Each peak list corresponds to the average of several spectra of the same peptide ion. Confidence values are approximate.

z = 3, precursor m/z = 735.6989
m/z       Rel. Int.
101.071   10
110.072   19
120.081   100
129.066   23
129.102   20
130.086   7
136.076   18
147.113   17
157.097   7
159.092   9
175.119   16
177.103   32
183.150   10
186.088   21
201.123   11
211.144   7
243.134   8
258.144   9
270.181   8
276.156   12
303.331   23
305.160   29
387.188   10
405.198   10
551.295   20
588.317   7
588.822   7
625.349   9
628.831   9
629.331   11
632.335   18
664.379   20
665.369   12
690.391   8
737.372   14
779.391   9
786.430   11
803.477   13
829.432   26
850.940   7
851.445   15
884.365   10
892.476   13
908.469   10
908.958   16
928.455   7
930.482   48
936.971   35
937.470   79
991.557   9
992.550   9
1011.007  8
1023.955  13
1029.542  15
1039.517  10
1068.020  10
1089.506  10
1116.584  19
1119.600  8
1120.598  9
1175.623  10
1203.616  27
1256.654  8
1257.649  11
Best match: AGGFGDETTLHQVLNFIEEK
Probability correct: 99%
Next best: none
Calculated monoisotopic mass: 2204.0750 Da
Order taken from the database: A1-G2, T8-L10, F16-I17
Identified fragments: 120.081 (imm. F) | 936.971 (y(16)++) | 129.066 (b(2)) | 186.088 (b(3)) | 129.102 (y(1)-H2O) | 551.295 (y(9)-H2O++) | 110.072 (imm. H) | 147.113 (y(1)) | 908.958 (y(15)++ iso1) | 892.476 (y(7)) | 665.369 (y(5)) | 276.156 (y(2)) | 1257.649 (y(10) iso1) | 786.430 (y(13)++) | 629.331 (y(10)++ iso1) | 908.469 (y(15)++) | 101.071 (a(2)) | 405.198 (y(3)) | 387.188 (y(3)-H2O) | 258.144 (y(2)-H2O) | 628.831 (y(10)++) | 992.550 (y(8) iso1) | 991.557 (y(8)) | 1120.598 (y(9) iso1) | 779.391 (y(6)) | 1119.600 (y(9)) | 1256.654 (y(10)) | 130.086 (y(1)-NH3) | 928.455 (y(16)-NH3++) | 850.940 (y(14)++)

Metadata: The sample is from Escherichia coli. Precursor fragmentation: HCD.